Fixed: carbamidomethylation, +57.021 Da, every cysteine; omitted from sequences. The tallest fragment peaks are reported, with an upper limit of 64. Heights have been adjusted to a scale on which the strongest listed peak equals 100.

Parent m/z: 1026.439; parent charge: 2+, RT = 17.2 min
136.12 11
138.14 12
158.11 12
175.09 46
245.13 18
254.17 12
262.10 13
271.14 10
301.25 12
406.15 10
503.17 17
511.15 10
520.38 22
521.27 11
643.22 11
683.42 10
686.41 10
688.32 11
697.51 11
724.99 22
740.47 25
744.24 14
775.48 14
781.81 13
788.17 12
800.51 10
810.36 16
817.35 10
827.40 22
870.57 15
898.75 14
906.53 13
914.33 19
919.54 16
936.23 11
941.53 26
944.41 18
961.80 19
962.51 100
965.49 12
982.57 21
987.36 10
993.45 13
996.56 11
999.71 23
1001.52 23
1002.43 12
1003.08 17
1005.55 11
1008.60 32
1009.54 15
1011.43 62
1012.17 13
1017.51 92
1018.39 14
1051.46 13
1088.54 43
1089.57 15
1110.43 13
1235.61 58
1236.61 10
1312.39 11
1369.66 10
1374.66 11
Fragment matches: y4+ = 406.15; y6+ = 520.38; y7+ = 683.42; y8+ = 740.47; y9+ = 827.40; y10+ = 914.33; y11+ = 1001.52; y12+ = 1088.54; y13+ = 1235.61; y15++ = 724.99; b11+ = 817.35; b13+ = 1051.46; b17+ = 1369.66; y14-NH3+ = 1374.66; b4-H2O+ = 301.25; b10-H2O+ = 643.22; b11-NH3+ = 800.51; y1-NH3+ or b2-NH3+ = 158.11; y1+ or b2+ = 175.09; y2-NH3+ or b3-NH3+ = 245.13; b3+ or y2+ = 262.10; y9-NH3+ or y18++ = 810.36; p-H2O++ = 1017.51; imm Y = 136.12; y11+ iso1 = 1002.43; y12+ iso1 = 1089.57; y13+ iso1 = 1236.61
Sequence: SSSGGGGGGGRFSSSSGYGGGSSR
Probability correct: 0.99
PTMs: none | Monoisotopic mass: 2050.8689 Da | Bonds covered: 10 of 23 | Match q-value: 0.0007 | Observed mass: 2050.863 Da | Peptide ends: one end was not made by the enzyme

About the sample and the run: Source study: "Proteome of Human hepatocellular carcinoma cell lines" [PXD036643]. Taxon: Homo sapiens. The peptides result from digestion with trypsin. Spectra were acquired by HCD fragmentation; the instrument was Q Exactive HF. Expect fragment mass errors of up to 0.5 m/z.